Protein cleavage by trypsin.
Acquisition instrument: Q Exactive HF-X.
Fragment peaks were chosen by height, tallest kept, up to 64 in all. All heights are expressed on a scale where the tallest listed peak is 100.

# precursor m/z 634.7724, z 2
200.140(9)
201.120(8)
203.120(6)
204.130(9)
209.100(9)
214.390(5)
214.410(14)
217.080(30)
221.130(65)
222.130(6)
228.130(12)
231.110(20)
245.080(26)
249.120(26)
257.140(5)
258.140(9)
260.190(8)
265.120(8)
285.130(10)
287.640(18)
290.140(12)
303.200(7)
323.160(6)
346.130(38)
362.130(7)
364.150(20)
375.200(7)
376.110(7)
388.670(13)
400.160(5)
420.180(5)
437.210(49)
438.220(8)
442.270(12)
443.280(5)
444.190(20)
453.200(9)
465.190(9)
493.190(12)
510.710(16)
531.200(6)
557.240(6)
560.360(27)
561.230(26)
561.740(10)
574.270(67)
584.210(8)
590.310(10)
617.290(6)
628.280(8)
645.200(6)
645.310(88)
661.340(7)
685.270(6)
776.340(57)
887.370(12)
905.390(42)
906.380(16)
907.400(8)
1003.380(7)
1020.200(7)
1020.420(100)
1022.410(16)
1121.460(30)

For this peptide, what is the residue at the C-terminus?
That is arginine (R).

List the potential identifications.
FTDEMAHFDR
Certainty: confident

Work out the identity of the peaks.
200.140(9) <unknown>
201.120(8) <unknown>
203.120(6) <unknown>
204.130(9) <unknown>
209.100(9) <internal AH>
214.390(5) <unknown>
214.410(14) <unknown>
217.080(30) <internal TD>
221.130(65) <a2>
222.130(6) <unknown>
228.130(12) <unknown>
231.110(20) <b2-H2O>
245.080(26) <unknown>
249.120(26) <b2>
257.140(5) <unknown>
258.140(9) <unknown>
260.190(8) <unknown>
265.120(8) <unknown>
285.130(10) <unknown>
287.640(18) <unknown>
290.140(12) <y2>
303.200(7) <unknown>
323.160(6) <y5++>
346.130(38) <unknown>
362.130(7) <unknown>
364.150(20) <b3>
375.200(7) <unknown>
376.110(7) <unknown>
388.670(13) <y6++>
400.160(5) <internal HFD>
420.180(5) <y3-NH3>
437.210(49) <y3>
438.220(8) <unknown>
442.270(12) <unknown>
443.280(5) <unknown>
444.190(20) <y7-H2O++>
453.200(9) <y7++>
465.190(9) <unknown>
493.190(12) <b4>
510.710(16) <y8++>
531.200(6) <unknown>
557.240(6) <y4-NH3>
560.360(27) <unknown>
561.230(26) <y9++>
561.740(10) <unknown>
574.270(67) <y4>
584.210(8) <unknown>
590.310(10) <unknown>
617.290(6) <unknown>
628.280(8) <y5-NH3>
645.200(6) <unknown>
645.310(88) <y5>
661.340(7) <unknown>
685.270(6) <unknown>
776.340(57) <y6>
887.370(12) <y7-H2O>
905.390(42) <y7>
906.380(16) <unknown>
907.400(8) <unknown>
1003.380(7) <y8-NH3>
1020.200(7) <unknown>
1020.420(100) <y8>
1022.410(16) <unknown>
1121.460(30) <y9>

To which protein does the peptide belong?
Catalase (Cat, P04762), residues 57 to 66; it is shared, with other genes numbering 1.

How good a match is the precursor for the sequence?
Using the theoretical m/z of 634.7719, one obtains an error of +0.8 ppm.

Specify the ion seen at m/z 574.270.
The ion observed at m/z 574.270 is y4. It represents the last 4 residues (HFDR), charge 1+.

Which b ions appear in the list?
b2, b3 and b4.